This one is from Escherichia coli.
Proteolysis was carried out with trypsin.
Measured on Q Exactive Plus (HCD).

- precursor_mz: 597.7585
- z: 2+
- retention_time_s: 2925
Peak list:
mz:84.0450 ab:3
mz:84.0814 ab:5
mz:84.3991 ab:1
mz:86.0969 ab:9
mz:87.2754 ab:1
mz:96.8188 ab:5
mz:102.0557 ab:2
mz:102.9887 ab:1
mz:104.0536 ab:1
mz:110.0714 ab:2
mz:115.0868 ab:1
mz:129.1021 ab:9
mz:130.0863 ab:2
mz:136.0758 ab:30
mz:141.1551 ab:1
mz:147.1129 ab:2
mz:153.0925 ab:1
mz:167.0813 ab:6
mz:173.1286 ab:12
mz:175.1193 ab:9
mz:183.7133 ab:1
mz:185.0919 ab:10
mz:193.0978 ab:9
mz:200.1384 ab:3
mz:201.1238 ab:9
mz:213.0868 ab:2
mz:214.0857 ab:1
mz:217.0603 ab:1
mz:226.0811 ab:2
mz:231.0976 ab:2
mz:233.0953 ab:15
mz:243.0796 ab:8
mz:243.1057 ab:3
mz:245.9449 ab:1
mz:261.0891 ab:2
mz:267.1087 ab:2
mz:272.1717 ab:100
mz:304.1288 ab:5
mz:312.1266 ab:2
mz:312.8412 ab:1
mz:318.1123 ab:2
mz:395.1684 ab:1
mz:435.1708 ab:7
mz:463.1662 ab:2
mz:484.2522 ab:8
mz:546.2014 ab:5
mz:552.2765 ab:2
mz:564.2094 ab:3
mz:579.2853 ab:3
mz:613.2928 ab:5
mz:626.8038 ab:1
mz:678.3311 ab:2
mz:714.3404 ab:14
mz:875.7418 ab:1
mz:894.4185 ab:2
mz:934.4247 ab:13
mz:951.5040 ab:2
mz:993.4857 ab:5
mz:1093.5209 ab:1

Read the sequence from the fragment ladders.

The neutral mass is 1193.502 Da for the 2+ precursor at m/z 597.7585.

The y-ion series, read from the C-terminus, with a start of 19.018 (water plus a proton):
y1 175.1193: +156.1015 = R
y2 272.1717: +97.0524 = P
y4 484.2522: +212.0805 = a gap (could be D + P, in either order)
y5 613.2928: +129.0406 = E
y6 714.3404: +101.0476 = T
y8 934.4247: +220.0843 = a gap (could be G + Y, in either order)
What remains between the final y ion and the whole peptide (MH+)? 260.09 = a gap (could be E + M, in either order)

b-ion series, N-terminus onward, starting at 1.007 (a proton):
b2 261.0891: +260.0818 = a gap (could be E + M, in either order)
b3 318.1123: +57.0232 = G

Joining the ladders at b 318.1123 and y 714.3404: 163.06 = Y

Putting the steps together: <260.0818>GYTE<212.0805>PR. This is not a full sequence.

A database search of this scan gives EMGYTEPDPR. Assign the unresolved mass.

EM weighs 260.083, for the gap of 260.0818.
PD weighs 212.080, for the gap of 212.0805.
Whole peptide: calculated 1193.502 Da, measured 1193.502.

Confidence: 0.99
Matched peaks: 84.0450 immonium E-H2O | 102.0557 a1 | 104.0536 immonium M | 136.0758 immonium Y | 175.1193 y1 | 185.0919 int(PD-CO) | 213.0868 int(PD) | 231.0976 int(TE) | 233.0953 a2 | 243.0796 b2-H2O | 261.0891 b2 | 272.1717 y2 | 318.1123 b3 | 463.1662 b4-H2O | 484.2522 y4 | 564.2094 b5-H2O | 613.2928 y5 | 714.3404 y6 | 934.4247 y8